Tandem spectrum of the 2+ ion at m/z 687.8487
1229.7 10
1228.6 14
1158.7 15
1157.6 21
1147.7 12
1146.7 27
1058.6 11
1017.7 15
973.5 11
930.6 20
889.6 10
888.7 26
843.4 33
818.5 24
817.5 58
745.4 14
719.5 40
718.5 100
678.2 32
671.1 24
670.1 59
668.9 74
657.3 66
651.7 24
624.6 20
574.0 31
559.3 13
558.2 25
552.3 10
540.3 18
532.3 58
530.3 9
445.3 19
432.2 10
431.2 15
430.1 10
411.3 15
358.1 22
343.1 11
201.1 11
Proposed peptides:
1. VEEEAVWSQVAK: 0.99
Modified residues: none
Elemental formula: C61H95N15O21
Calculated mass: 1373.6827 Da
Precursor mass error: +0.1 ppm
Measured neutral mass: 1373.683 Da
Order taken from the database: V1-E2
Fragment ions: a(2) or y(2)-NH3 (201.1); b(3) (358.1); y(4) (445.3); a(5) (530.3); y(5) (532.3); b(5)-H2O (540.3); b(5) (558.2); y(10)++ (574.0); b(6) (657.3); y(6) (718.5); y(6) iso1 (719.5); y(7) (817.5); y(7) iso1 (818.5); b(7) (843.4); y(8) (888.7); y(8) iso1 (889.6); b(8) (930.6); y(9) (1017.7); b(9) (1058.6); y(10) (1146.7); y(10) iso1 (1147.7); b(10) (1157.6); b(10) iso1 (1158.7); b(11) (1228.6); b(11) iso1 (1229.7)

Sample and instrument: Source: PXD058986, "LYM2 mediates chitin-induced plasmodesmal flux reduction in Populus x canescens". The biological source of the sample is Populus tremula x Populus alba. The study asks whether poplar LYM2 paralogs and PcLYM2-2 splice variants are made as proteins and bind chitin. Leaf protein extracts of soil-grown grey poplar were enriched on chitin magnetic beads, and the pull-downs were separated by SDS-PAGE, digested in-gel and analysed by LC-MS/MS; there is no control group. Sample details: strain: INRA 717-1B4; material: leaf; extract: chitin bead affinity pull-down, SDS-PAGE gel slice in-gel tryptic digest. Digestion was done with trypsin. Instrument used: LTQ Orbitrap Velos. Expect fragment mass errors of up to 0.5 m/z.